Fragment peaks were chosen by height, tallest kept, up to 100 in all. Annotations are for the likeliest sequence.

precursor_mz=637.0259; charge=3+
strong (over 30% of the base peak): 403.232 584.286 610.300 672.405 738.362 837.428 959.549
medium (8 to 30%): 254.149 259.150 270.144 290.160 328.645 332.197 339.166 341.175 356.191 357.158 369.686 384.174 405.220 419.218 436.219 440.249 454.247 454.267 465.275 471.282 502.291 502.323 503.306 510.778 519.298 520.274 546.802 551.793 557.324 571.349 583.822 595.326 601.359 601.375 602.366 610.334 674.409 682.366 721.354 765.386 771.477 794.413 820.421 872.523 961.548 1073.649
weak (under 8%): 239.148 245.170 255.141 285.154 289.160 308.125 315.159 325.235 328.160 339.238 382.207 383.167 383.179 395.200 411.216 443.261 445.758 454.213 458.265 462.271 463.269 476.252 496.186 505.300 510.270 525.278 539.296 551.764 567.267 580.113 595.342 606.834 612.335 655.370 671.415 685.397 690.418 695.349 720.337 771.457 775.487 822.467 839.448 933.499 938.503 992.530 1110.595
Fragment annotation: 672.405 is y7; 837.428 is b9; 738.362 is b8; 584.286 is b6; 403.232 is y4; 959.549 is y10; 872.523 is y9; 356.191 is b4; 254.149 is int PGV; 502.291 is y5; 601.359 is y6; 454.267 is int PGVIS; 595.326 is int PMPGVI; 771.477 is y8; 436.219 is b5-NH3; 471.282 is y10-H2O++; 357.158 is int GAPM; 339.166 is b4-NH3; 332.197 is y3; 285.154 is b3; 720.337 is b8-H2O; 933.499 is b10-NH3; 655.370 is y7-NH3; 567.267 is b6-NH3
Candidate sequences:
1. QVGAPMPGVISTVAVVAGQK, probability 99%
Modified residues: none | Protein match: Pyruvate carboxylase (pyc, Q57BA2) | Protein positions: 1090-1109 | Species: Brucella abortus | Observed mass: 1908.056 Da

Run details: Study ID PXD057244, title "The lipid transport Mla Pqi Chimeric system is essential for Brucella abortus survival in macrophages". organism=Brucella abortus. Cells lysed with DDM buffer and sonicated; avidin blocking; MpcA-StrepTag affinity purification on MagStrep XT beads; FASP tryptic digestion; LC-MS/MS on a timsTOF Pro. Protease: trypsin. Instrument of acquisition: timsTOF Pro.